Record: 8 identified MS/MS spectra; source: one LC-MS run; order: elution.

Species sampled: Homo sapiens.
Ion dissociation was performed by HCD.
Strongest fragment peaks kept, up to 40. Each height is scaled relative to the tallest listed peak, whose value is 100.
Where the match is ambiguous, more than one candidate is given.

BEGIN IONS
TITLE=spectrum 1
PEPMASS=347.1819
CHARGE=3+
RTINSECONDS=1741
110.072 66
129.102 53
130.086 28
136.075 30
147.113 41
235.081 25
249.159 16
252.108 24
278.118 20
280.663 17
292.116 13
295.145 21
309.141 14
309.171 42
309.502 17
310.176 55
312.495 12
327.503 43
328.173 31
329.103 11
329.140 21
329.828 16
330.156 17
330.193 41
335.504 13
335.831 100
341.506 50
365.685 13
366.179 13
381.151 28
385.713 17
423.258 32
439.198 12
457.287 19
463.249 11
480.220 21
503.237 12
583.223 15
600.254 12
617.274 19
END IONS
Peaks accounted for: Imm-H (110.072) | y1-H2O (129.102) | y1-NH3 (130.086) | Imm-Y (136.075) | y1 (147.113) | b2-NH3 (235.081) | b2 (252.108) | y4²⁺ (280.663) | b5²⁺ (309.141) | y2 (310.176) | y5²⁺ (330.193) | prec-NH3³⁺ (341.506) | b6²⁺ (365.685) | int HEV (366.179) | b3 (381.151) | y6-H2O²⁺ (385.713) | y3 (423.258) | y7²⁺ (463.249) | b4 (480.220) | int HEVH (503.237) | b5-NH3 (600.254) | b5 (617.274)
Peptide: NHEVHIYK
Match confidence: 0.99

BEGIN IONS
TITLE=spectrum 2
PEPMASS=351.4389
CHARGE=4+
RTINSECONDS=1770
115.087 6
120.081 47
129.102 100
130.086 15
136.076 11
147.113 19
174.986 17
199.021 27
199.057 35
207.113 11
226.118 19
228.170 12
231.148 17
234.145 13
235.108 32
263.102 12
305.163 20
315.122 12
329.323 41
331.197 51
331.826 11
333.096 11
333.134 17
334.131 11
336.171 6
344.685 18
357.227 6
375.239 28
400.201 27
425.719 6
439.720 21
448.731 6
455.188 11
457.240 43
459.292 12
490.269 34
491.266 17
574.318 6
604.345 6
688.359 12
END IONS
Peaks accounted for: Imm-F (120.081) | y1-H2O (129.102) | y1-NH3 (130.086) | y1 (147.113) | int PQ (226.118) | b2 (228.170) | y2 (234.145) | int FD-CO (235.108) | int FD (263.102) | y8³⁺ (305.163) | y3 (331.197) | y6-NH3²⁺ (336.171) | y6²⁺ (344.685) | b3-H2O (357.227) | b3 (375.239) | y7-NH3²⁺ (400.201) | y8-NH3²⁺ (448.731) | int DPQN (455.188) | y8²⁺ (457.240) | y4 (459.292) | b4 (490.269) | y5 (574.318) | y6 (688.359)
Peptide: KVFDPQNDKPSK
Match confidence: 0.99

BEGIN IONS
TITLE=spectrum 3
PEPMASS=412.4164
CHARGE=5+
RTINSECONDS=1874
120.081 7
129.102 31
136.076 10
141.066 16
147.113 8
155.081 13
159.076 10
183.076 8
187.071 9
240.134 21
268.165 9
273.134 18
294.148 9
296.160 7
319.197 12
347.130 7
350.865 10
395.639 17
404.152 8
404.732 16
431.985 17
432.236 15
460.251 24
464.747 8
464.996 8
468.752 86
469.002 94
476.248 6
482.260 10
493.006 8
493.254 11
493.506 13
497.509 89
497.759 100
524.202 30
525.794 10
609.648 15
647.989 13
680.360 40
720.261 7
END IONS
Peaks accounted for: Imm-F (120.081) | y1-H2O (129.102) | Imm-Y (136.076) | y1 (147.113) | y3 (319.197) | y9³⁺ (350.865) | y7²⁺ (404.732) | y8-H2O²⁺ (460.251) | y4 (482.260) | y9²⁺ (525.794) | y6 (680.360)
Peptide: LDFFIGDEAIEKPTYATK
Match confidence: 0.90

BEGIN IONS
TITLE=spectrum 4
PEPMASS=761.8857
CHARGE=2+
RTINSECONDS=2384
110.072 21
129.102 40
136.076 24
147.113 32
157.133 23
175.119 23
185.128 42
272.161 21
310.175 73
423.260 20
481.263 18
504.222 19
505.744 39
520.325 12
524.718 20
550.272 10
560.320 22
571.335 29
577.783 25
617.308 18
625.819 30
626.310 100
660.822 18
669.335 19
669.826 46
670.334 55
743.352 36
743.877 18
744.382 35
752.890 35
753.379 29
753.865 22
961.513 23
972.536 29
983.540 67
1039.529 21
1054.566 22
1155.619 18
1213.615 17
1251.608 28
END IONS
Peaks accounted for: Imm-H (110.072) | y1-H2O (129.102) | Imm-Y (136.076) | y1 (147.113) | a2 (157.133) | b2 (185.128) | b3 (272.161) | y2 (310.175) | y3 (423.260) | y4 (560.320) | y9²⁺ (577.783) | y10-H2O²⁺ (617.308) | y10²⁺ (626.310) | y11-H2O²⁺ (660.822) | y11²⁺ (669.826) | prec-NH3²⁺ (753.379) | y8 (1039.529) | y10 (1251.608)
Peptide: ALSPN(deam)NHEVHIYK
Match confidence: 0.95

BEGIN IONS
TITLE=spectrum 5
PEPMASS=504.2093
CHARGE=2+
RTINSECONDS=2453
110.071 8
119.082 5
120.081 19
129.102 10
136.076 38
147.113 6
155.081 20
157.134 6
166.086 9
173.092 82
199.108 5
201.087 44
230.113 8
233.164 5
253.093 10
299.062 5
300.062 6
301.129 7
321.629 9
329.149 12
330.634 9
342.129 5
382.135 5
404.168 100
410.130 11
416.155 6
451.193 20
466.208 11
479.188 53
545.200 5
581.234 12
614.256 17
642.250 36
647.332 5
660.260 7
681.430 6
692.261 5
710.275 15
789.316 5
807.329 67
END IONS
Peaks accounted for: Imm-H (110.071) | Imm-F (120.081) | Imm-Y (136.076) | y1 (166.086) | a2 (173.092) | b2 (201.087) | int DH (253.093) | int HY (301.129) | y2 (329.149) | int PED (342.129) | int EDH (382.135) | y6²⁺ (404.168) | int DHY (416.155) | y3 (466.208) | int PEDH (479.188) | int EDHY (545.200) | y4 (581.234) | int PEDHY (642.250) | y5-H2O (692.261) | y5 (710.275) | y6-H2O (789.316) | y6 (807.329)
Peptide: AEPEDHYF
Match confidence: 0.99

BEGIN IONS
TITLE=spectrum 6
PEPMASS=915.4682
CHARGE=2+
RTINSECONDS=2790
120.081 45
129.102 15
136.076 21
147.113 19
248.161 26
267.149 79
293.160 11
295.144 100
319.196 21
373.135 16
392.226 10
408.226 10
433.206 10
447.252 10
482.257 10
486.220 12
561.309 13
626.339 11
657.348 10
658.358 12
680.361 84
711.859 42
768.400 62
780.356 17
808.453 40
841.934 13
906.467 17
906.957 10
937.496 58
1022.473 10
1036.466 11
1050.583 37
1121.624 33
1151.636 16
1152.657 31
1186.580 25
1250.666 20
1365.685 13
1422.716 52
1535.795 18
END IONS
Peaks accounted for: Imm-F (120.081) | y1-H2O (129.102) | Imm-Y (136.076) | y1 (147.113) | y2 (248.161) | a2 (267.149) | b2 (295.144) | y3 (319.196) | int GDEA (373.135) | b3 (408.226) | int FIGD (433.206) | y4 (482.257) | y10²⁺ (561.309) | y6 (680.361) | y13²⁺ (711.859) | y14²⁺ (768.400) | b7 (780.356) | y7 (808.453) | y15²⁺ (841.934) | prec-H2O²⁺ (906.467) | prec-NH3²⁺ (906.957) | y8 (937.496) | b9 (1022.473) | y9 (1050.583) | y10 (1121.624) | y11 (1250.666) | y12 (1365.685) | y13 (1422.716) | y14 (1535.795)
Peptide: FFIGDEAIEKPTYATK
Match confidence: 0.99

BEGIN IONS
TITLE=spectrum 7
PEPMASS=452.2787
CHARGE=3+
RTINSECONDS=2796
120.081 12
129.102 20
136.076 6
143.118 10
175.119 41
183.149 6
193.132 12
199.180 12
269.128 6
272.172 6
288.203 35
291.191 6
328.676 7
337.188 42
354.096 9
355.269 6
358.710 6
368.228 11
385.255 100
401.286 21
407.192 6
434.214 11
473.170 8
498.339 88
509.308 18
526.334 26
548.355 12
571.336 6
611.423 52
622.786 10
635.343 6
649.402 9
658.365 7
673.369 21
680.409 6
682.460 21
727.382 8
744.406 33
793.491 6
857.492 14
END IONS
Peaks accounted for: y1 (175.119) | y3²⁺ (193.132) | y2 (288.203) | b6-NH3²⁺ (328.676) | b6²⁺ (337.188) | b3 (355.269) | y3-NH3 (368.228) | y3 (385.255) | y4 (498.339) | b5-NH3 (509.308) | b5 (526.334) | y5 (611.423) | b6 (673.369) | b7-CH4SO (680.409) | y6 (682.460) | b7-NH3 (727.382) | b7 (744.406) | b8-CH4SO (793.491) | b8 (857.492)
Peptide: KLIGNM(ox)ALLPIR
Match confidence: 0.99

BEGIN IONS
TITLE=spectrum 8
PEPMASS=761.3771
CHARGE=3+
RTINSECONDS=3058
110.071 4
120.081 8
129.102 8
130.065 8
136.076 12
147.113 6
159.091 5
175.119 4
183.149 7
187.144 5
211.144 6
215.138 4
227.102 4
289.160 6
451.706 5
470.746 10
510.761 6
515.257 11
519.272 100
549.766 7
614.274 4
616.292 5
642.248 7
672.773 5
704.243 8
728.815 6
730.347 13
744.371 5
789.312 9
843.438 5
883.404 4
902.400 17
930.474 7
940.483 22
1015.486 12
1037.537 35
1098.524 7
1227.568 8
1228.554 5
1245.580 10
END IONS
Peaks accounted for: Imm-H (110.071) | Imm-F (120.081) | Imm-Y (136.076) | y1 (175.119) | int PL-CO (183.149) | int LT-CO (187.144) | int PL (211.144) | int LT (215.138) | b2 (227.102) | y2 (289.160) | b7²⁺ (451.706) | y8²⁺ (470.746) | y9-NH3²⁺ (510.761) | y4 (515.257) | y9²⁺ (519.272) | b9-H2O²⁺ (549.766) | b5 (642.248) | y6 (730.347) | b6 (789.312) | y7 (843.438) | b7 (902.400) | y8 (940.483) | b8 (1015.486) | y9 (1037.537) | b9-H2O (1098.524) | b10-H2O (1227.568) | b10 (1245.580)
Peptide: PEDHYFLLTEPPLNTPENR
Match confidence: 0.99